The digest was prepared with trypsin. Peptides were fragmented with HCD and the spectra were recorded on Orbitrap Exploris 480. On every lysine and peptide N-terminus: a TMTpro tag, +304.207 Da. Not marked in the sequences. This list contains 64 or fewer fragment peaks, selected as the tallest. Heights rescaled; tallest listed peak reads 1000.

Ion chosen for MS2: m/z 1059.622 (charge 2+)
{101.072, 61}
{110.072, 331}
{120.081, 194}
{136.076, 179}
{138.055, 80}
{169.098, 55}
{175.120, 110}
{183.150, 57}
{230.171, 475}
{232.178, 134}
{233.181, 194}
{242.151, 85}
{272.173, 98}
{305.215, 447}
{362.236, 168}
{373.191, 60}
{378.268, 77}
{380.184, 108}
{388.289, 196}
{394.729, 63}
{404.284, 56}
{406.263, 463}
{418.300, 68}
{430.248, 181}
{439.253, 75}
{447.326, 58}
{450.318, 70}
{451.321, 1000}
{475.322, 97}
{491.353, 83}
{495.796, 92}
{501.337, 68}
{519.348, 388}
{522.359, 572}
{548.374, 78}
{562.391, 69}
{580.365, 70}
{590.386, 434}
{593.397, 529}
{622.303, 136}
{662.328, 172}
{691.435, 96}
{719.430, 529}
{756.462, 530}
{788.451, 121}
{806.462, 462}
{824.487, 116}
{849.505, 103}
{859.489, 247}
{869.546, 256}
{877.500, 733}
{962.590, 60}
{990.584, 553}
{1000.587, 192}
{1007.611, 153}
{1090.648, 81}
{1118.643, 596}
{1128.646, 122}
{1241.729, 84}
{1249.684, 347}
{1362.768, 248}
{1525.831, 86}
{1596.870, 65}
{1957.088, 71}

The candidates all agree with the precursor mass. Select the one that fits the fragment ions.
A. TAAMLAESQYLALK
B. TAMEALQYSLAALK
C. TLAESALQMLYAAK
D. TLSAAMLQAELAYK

Option: C; peptide: TLAESALQMLYAAK. Totals of matched b and y ions: 2 for A, 3 for B, 20 for C and 3 for D.

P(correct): 0.90
Peak labels:
- 451.321: y1
- 877.500: b6
- 1118.643: b8
- 522.359: y2
- 990.584: b7
- 756.462: y4
- 593.397: y3
- 719.430: b4
- 406.263: b1
- 806.462: b5
- 305.215: intact tag
- 590.386: b3
- 519.348: b2
- 1249.684: b9
- 869.546: y5
- 1362.768: b10
- 859.489: b6-H2O
- 1000.587: y6
- 136.076: immonium Y
- 1128.646: y7
- 788.451: b5-H2O
- 849.505: a6
- 691.435: a4
- 1525.831: b11
- 242.151: internal-LQ
- 1241.729: y8
- 491.353: a2
- 1090.648: a8
- 378.268: a1
- 562.391: a3
- 501.337: b2-H2O
- 1596.870: b12
- 101.072: immonium Q
- 373.191: internal-LQM
- 962.590: a7